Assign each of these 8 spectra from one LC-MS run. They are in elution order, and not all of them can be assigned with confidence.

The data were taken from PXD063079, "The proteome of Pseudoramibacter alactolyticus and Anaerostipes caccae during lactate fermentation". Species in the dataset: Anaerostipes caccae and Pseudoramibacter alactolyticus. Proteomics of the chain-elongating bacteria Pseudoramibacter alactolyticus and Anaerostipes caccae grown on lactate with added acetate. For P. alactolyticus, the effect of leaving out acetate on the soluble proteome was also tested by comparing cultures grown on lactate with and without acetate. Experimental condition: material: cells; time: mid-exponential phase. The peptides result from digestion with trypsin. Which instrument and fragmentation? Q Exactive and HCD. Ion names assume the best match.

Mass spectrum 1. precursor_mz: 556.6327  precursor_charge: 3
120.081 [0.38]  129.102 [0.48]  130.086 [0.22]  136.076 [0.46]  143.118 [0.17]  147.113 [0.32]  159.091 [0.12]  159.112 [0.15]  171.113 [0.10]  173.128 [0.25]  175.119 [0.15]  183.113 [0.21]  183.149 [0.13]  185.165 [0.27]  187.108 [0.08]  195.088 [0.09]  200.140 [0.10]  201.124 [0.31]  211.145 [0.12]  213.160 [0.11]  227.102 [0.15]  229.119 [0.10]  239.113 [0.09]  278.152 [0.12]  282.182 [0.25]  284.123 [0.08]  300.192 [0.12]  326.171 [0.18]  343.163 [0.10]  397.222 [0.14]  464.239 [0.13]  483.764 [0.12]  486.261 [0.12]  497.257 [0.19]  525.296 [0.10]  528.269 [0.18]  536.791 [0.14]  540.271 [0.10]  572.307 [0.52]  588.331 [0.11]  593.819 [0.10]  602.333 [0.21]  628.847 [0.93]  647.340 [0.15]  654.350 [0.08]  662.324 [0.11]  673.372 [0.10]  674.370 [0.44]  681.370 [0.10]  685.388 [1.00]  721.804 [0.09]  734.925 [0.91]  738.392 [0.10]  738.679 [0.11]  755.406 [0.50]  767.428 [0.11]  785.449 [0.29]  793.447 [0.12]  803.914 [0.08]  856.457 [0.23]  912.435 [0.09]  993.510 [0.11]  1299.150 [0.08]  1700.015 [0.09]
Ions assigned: {"147.113": "y1 +K", "278.152": "y2 +M", "464.239": "y3 +W", "674.370": "y5 +PL", "755.406": "b7", "856.457": "b8 +T", "993.510": "b9 +H", "497.257": "b9^2", "602.333": "b11^2 +PL", "129.102": "y1-18", "130.086": "y1-17", "738.392": "b7-17", "536.791": "b10-18^2", "593.819": "b11-17^2", "282.182": "int VSL-18", "300.192": "int VSL", "397.222": "int PLW", "528.269": "int PLWM", "159.091": "imm(W)"}
Putative peptide: RPVSLSDTHPLWMK via the M+1 peak
P(correct): 90%

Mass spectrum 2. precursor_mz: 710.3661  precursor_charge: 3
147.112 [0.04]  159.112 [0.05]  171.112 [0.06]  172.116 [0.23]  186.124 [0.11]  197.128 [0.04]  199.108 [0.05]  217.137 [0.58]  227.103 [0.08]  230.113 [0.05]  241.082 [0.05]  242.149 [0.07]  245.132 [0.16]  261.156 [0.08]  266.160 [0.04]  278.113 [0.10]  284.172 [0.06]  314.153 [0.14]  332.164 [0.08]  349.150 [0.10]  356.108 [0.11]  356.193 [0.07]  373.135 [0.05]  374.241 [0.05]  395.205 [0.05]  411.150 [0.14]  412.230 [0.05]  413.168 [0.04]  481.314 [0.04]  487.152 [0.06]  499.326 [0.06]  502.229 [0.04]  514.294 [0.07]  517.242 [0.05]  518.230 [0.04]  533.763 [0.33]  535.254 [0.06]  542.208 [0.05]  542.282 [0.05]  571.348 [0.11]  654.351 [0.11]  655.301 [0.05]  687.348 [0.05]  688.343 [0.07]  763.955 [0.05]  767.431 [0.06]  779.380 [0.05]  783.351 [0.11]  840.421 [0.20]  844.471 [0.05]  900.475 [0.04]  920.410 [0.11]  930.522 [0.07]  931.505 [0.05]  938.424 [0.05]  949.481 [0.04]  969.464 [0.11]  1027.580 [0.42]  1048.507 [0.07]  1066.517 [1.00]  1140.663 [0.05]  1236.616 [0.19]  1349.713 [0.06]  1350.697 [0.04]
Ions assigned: {"147.112": "y1 +K", "284.172": "y2 +H", "412.230": "y3 +Q", "654.351": "y5 +EI", "840.421": "y7 +GE", "969.464": "y8 +E", "1066.517": "y9 +P", "533.763": "y9^2", "1236.616": "y11 +GI", "1349.713": "y12 +L", "245.132": "b2 +MI", "332.164": "b3 +S", "779.380": "b7", "949.481": "b9 +LG", "266.160": "y2-18", "395.205": "y3-17", "1048.507": "y9-18", "314.153": "b3-18", "217.137": "a2", "171.112": "int LG", "199.108": "int PE-28", "227.103": "int PE", "242.149": "int IQ", "278.113": "int YN", "349.150": "int YNA", "356.193": "int NALG", "413.168": "int PEGE", "542.208": "int PEGEE"}
Putative peptide: MISVYNALGIPEGEEIQHK via the M+1 peak
P(correct): 99%

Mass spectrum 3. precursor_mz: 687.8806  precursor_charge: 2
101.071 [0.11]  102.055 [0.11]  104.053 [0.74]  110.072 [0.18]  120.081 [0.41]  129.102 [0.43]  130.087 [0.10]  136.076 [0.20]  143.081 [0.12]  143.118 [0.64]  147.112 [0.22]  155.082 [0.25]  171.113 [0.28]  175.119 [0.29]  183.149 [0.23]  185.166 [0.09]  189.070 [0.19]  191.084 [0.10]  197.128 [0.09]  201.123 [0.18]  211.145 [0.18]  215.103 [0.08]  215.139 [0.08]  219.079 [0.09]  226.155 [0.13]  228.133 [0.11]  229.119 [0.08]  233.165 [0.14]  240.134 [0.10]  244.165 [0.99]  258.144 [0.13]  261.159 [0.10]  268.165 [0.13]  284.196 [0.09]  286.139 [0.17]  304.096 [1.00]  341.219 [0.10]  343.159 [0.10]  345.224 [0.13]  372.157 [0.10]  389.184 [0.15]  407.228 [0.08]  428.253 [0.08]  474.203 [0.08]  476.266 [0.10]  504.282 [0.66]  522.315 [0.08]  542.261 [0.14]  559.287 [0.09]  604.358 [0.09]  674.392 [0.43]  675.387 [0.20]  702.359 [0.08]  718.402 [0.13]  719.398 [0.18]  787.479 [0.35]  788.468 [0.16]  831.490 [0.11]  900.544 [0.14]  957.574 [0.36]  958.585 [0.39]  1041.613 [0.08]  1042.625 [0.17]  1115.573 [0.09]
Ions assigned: {"147.112": "y1 +K", "244.165": "y2 +P", "407.228": "y3 +Y", "504.282": "y4 +P", "674.392": "y6 +GL", "787.479": "y7 +I", "900.544": "y8 +L", "957.574": "y9 +G", "189.070": "b2 +MG", "304.096": "b3 +D", "474.203": "b5 +LG", "129.102": "y1-18", "130.087": "y1-17", "226.155": "y2-18", "143.118": "int LG-28", "171.113": "int LG", "183.149": "int LP-28", "201.123": "int DL-28", "211.145": "int LP", "229.119": "int DL", "268.165": "int GLP", "284.196": "int LGL", "286.139": "int GDL", "341.219": "int GLIG", "343.159": "int GDLG", "104.053": "imm(M)", "136.076": "imm(Y)", "958.585": "y9 13C"}
Putative peptide: MGDLGLIGLPYPK via the M+1 peak
P(correct): 99%

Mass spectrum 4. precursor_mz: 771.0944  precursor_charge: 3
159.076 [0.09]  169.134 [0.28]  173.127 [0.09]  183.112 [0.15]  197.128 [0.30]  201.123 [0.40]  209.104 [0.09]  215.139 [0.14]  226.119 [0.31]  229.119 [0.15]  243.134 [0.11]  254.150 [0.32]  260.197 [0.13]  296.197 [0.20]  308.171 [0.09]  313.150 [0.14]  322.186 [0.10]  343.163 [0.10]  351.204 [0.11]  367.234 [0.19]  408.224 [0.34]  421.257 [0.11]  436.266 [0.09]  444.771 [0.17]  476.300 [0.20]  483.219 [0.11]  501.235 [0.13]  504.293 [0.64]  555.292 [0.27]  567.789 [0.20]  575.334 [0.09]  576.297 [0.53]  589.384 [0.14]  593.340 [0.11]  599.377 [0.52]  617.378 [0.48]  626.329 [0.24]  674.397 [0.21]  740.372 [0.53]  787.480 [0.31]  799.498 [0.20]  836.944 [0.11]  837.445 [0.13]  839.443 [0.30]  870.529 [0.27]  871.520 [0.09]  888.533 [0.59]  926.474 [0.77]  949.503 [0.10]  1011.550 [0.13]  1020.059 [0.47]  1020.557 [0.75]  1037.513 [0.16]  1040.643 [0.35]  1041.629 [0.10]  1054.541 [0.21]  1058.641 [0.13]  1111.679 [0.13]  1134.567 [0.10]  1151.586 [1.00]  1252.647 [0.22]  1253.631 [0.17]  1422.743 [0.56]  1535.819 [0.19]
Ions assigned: {"351.204": "y3 +GFK", "408.224": "y4 +G", "555.292": "y5 +F", "626.329": "y6 +A", "740.372": "y7 +N", "839.443": "y8 +V", "926.474": "y9 +S", "1054.541": "y10 +Q", "1151.586": "y11 +P", "576.297": "y11^2", "1252.647": "y12 +T", "1422.743": "y14 +GL", "1535.819": "y15 +I", "836.944": "y16^2 +H", "1020.059": "y20^2", "159.076": "b2 +AS", "888.533": "b9", "444.771": "b9^2", "1058.641": "b11 +GL", "1037.513": "y10-17", "1134.567": "y11-17", "567.789": "y11-17^2", "1011.550": "y20-17^2", "254.150": "b3-18", "870.529": "b9-18", "169.134": "int PV-28", "173.127": "int SI-28", "183.112": "int SI-18", "197.128": "int PV", "201.123": "int SI", "209.104": "int AH", "215.139": "int LT", "226.119": "int PQ", "296.197": "int PVV", "308.171": "int VAH", "313.150": "int PQS", "322.186": "int AHI", "367.234": "int PVVA", "421.257": "int VAHI", "504.293": "int PVVAH", "617.378": "int PVVAHI", "837.445": "y16^2 13C", "1020.557": "y20^2 13C"}
Putative peptide: ASIPVVAHIGLTPQSVNAFGGFK via the M+1 peak
P(correct): 99%

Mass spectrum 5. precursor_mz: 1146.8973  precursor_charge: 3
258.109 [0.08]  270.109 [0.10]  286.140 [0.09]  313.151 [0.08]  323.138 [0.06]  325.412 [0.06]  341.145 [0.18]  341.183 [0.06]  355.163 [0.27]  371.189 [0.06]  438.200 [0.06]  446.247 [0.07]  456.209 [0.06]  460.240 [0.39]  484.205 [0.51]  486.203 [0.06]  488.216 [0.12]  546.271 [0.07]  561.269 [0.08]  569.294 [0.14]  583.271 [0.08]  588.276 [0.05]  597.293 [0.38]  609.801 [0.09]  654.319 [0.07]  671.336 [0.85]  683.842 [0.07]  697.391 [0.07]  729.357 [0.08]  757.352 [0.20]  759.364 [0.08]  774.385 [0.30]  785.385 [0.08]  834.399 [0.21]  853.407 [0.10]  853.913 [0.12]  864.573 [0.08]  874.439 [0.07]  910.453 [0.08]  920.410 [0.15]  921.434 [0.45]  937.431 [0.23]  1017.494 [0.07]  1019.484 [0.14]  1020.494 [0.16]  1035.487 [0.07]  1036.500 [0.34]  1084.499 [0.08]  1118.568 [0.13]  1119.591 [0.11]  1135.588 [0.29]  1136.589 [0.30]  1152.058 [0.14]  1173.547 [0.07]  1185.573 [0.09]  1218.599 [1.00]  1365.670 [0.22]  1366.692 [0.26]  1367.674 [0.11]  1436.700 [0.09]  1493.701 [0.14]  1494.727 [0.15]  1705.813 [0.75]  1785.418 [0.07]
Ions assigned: {"460.240": "y4", "671.336": "y6 +PN", "834.399": "y7 +Y", "921.434": "y8 +S", "1020.494": "y9 +V", "1218.599": "y11 +PT", "609.801": "y11^2", "1365.670": "y12 +F", "1436.700": "y13 +A", "1493.701": "y14 +G", "1705.813": "y16 +PD", "853.407": "y16^2", "286.140": "b3 +DLG", "561.269": "b5 +FQ", "774.385": "b7 +NV", "937.431": "b8 +Y", "1036.500": "b9 +V", "1135.588": "b10 +V", "654.319": "y6-17", "757.352": "b7-17", "920.410": "b8-17", "1019.484": "b9-17", "1118.568": "b10-17", "258.109": "int EQ", "270.109": "int PDG", "341.145": "int NPE", "355.163": "int PEQ", "438.200": "int PNPE", "484.205": "int PEQE", "488.216": "int PDGAF", "853.913": "y16^2 13C", "1136.589": "b10 13C"}
Putative peptide: DLGFQNVYVVPEQELPDGAFPTVSYPNPESK via the M+2 peak
P(correct): 95%

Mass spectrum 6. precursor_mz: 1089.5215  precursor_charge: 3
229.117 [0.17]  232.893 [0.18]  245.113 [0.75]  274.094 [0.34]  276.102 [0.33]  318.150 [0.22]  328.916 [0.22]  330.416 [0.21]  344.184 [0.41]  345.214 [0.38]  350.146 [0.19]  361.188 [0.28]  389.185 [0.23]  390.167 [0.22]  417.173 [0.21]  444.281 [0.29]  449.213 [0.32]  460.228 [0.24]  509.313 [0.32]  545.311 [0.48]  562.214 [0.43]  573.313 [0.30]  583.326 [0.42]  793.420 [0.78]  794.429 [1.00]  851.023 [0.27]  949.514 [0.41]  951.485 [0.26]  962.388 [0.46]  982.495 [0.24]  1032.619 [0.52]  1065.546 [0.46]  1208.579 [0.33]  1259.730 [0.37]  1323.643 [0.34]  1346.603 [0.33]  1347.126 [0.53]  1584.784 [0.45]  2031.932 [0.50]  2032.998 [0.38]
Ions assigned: {"345.214": "y3 +PTK", "444.281": "y4 +V", "793.420": "y7 +PHD", "949.514": "y9 +GV", "460.228": "b5", "573.313": "b6 +L", "509.313": "b6-64", "545.311": "a6", "794.429": "y7 13C"}
Putative peptide: AIAM(ox)GLPYEGDVWDFFIEEDGVPHDVPTK via the M+3 peak
P(correct): 60%
Other contenders: something else, probability 40%

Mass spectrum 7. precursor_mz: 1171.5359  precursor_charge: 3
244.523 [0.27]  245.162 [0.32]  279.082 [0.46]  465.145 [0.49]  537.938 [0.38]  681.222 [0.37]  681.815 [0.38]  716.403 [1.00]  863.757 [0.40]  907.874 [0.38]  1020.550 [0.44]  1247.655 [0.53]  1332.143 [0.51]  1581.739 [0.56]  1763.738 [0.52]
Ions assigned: {"716.403": "y6", "1332.143": "y23^2", "1581.739": "y28^2", "279.082": "b2 +M(ox)M", "465.145": "b4 +AD", "681.222": "b6 +TD"}
Putative peptide: M(ox)MADTDPAYVSLLFDTGHFTYC(cam)GADPLEMVK via the M+1 peak
P(correct): 35%
Other contenders: MM(ox)ADTDPAYVSLLFDTGHFTYC(cam)GADPLEMVK via the M+1 peak, probability 25%; something else, probability 40%
Positional isomers that this scan does not fully resolve.

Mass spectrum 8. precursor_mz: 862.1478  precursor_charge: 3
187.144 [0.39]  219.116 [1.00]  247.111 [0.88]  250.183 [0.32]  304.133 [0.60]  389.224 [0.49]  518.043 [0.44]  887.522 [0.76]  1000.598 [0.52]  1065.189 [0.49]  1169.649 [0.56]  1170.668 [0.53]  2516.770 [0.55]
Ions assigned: {"887.522": "y9", "1000.598": "y10 +L", "247.111": "b2 +M(ox)V", "304.133": "b3 +G", "219.116": "a2"}
Putative peptide: M(ox)VGILIATHGGFAEGLLSAVELIAGK via the M+1 peak
P(correct): 60%
Other contenders: something else, probability 40%